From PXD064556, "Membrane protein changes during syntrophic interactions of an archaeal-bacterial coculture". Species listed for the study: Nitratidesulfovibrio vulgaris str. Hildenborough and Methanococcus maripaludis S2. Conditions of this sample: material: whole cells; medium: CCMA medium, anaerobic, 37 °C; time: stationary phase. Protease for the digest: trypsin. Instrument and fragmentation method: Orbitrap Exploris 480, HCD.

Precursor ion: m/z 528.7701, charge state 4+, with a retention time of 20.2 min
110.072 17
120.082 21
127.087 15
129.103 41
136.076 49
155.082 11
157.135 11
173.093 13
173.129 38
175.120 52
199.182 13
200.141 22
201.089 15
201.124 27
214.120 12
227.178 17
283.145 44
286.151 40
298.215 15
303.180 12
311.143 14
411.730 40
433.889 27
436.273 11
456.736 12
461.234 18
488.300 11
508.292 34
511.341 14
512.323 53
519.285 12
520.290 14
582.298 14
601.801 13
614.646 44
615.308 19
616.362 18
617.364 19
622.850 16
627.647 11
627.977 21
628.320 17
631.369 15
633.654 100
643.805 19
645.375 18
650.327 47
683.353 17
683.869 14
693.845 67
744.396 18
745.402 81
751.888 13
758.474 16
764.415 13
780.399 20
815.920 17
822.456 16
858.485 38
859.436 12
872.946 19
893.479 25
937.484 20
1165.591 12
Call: GGVGPNAGHTVEVDGEKYGIR, 99%
Calculated monoisotopic mass: 2111.0396 Da
Precursor error: +5.5 ppm
Cleavages seen: 12 of 20
Taxon: Methanococcus maripaludis
Observed mass: 2111.051 Da
Order not fixed by the main ion series: G1-V3, T10-V11, E12-V13, G15-K17, Y18-I20
Assignments:
110.072 17 imm. H
120.082 21 ?
127.087 15 ?
129.103 41 ?
136.076 49 imm. Y
155.082 11 ?
157.135 11 ?
173.093 13 ?
173.129 38 ?
175.120 52 y1
199.182 13 ?
200.141 22 ?
201.089 15 ?
201.124 27 ?
214.120 12 b3
227.178 17 ?
283.145 44 ?
286.151 40 ?
298.215 15 ?
303.180 12 ?
311.143 14 ?
411.730 40 y7^2
433.889 27 ?
436.273 11 ?
456.736 12 ?
461.234 18 ?
488.300 11 ?
508.292 34 y4
511.341 14 ?
512.323 53 ?
519.285 12 ?
520.290 14 ?
582.298 14 y16^3
601.801 13 ?
614.646 44 y17^3
615.308 19 ?
616.362 18 ?
617.364 19 ?
622.850 16 ?
627.647 11 ?
627.977 21 ?
628.320 17 ?
631.369 15 ?
633.654 100 y18^3
643.805 19 ?
645.375 18 ?
650.327 47 ?
683.353 17 y12^2
683.869 14 ?
693.845 67 ?
744.396 18 ?
745.402 81 ?
751.888 13 y13^2
758.474 16 ?
764.415 13 ?
780.399 20 y14^2
815.920 17 y15^2
822.456 16 y7
858.485 38 ?
859.436 12 ?
872.946 19 y16^2
893.479 25 ?
937.484 20 y8
1165.591 12 y10